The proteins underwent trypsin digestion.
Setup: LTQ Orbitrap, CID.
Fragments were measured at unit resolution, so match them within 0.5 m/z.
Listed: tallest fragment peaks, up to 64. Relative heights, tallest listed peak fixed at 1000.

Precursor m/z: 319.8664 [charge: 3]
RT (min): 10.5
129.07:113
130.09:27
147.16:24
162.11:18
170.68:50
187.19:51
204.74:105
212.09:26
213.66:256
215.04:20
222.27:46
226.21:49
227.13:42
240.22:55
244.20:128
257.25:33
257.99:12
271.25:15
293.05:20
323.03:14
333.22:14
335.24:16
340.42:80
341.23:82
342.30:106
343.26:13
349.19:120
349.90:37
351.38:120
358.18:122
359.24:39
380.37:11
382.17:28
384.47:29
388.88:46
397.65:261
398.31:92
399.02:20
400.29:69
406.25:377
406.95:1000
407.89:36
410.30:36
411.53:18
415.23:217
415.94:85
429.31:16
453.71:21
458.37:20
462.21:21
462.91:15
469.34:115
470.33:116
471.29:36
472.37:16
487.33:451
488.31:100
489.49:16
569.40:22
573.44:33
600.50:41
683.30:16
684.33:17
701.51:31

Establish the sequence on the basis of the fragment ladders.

Converting the precursor at m/z 319.8664 (3+) to neutral mass gives 956.577 Da.

y series (read from the C-terminus; start 19.018, water plus a proton):
y1 147.16: +128.14 = K/Q
y2 244.20: +97.04 = P
y3 400.29: +156.09 = R
y4 487.33: +87.04 = S
y5 600.50: +113.17 = L/I
y6 701.51: +101.01 = T
Remaining mass between the last y ion and MH+: 256.07 = possibly K/Q + K/Q

Reading the b ions from the N-terminus, with a proton (1.007) as the start:
b2 257.25: +256.24 = possibly K/Q + K/Q
b3 358.18: +100.93 = T

Partial sequence: <gap 256.24>TLSRP(K/Q). Any L could be I.

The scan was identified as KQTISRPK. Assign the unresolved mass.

Gap 256.24 -> KQ (256.154)
Calculated mass 956.577 Da; observed 956.577 Da.

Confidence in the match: near certain, 99%
What each peak is: 487.33 -> y4, 406.25 -> b7²⁺, 397.65 -> b7-H2O²⁺ or b7-NH3²⁺, 415.23 -> y7²⁺, 244.20 -> y2, 358.18 -> b3, 351.38 -> y6²⁺, 349.19 -> b6-NH3²⁺ or b6-H2O²⁺, 470.33 -> y4-NH3, 469.34 -> y4-H2O, 129.07 -> b2²⁺ or y1-H2O, 342.30 -> y6-H2O²⁺, 488.31 -> y4 M+1, 341.23 -> b3-NH3, 400.29 -> y3, 240.22 -> b2-NH3, 226.21 -> y2-H2O, 600.50 -> y5, 359.24 -> b3 M+1, 257.25 -> b2, 701.51 -> y6, 147.16 -> y1